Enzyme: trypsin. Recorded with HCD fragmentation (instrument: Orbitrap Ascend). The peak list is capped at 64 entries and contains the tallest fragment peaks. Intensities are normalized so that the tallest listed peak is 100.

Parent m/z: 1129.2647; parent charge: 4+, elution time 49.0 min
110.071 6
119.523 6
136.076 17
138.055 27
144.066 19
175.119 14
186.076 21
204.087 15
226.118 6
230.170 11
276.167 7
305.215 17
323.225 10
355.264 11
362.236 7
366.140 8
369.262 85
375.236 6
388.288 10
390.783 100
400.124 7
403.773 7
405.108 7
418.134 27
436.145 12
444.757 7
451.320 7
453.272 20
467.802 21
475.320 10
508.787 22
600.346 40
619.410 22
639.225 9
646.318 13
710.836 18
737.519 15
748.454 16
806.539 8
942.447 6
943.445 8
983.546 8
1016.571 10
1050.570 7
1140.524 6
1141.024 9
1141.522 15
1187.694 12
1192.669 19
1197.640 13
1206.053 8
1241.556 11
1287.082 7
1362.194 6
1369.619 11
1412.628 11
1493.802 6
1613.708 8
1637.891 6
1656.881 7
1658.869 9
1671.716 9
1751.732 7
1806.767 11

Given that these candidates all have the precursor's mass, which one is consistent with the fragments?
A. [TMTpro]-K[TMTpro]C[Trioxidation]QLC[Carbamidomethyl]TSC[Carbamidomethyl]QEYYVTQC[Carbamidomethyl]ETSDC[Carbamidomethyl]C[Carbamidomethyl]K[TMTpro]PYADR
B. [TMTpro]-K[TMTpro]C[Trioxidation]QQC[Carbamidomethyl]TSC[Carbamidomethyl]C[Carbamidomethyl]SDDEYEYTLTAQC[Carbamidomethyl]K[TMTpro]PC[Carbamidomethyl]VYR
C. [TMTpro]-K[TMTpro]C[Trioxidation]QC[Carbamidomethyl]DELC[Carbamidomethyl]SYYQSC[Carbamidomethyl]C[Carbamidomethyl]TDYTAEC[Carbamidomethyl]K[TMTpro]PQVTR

Answer C: [TMTpro]-K[TMTpro]C[Trioxidation]QC[Carbamidomethyl]DELC[Carbamidomethyl]SYYQSC[Carbamidomethyl]C[Carbamidomethyl]TDYTAEC[Carbamidomethyl]K[TMTpro]PQVTR.

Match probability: 90%
Fragment ions:
369.262  b1++
600.346  y5
508.787  b3++
1192.669  y7
710.836  b6++
136.076  immonium Y
305.215  whole tag
1141.522  y16++ 13C2
737.519  b1
175.119  y1
646.318  b5++
1016.571  b3
1141.024  y16++ 13C
276.167  y2
405.108  internal C[Carbamidomethyl]DE
444.757  b2++
1656.881  y11
1493.802  y10
375.236  y3
1140.524  y16++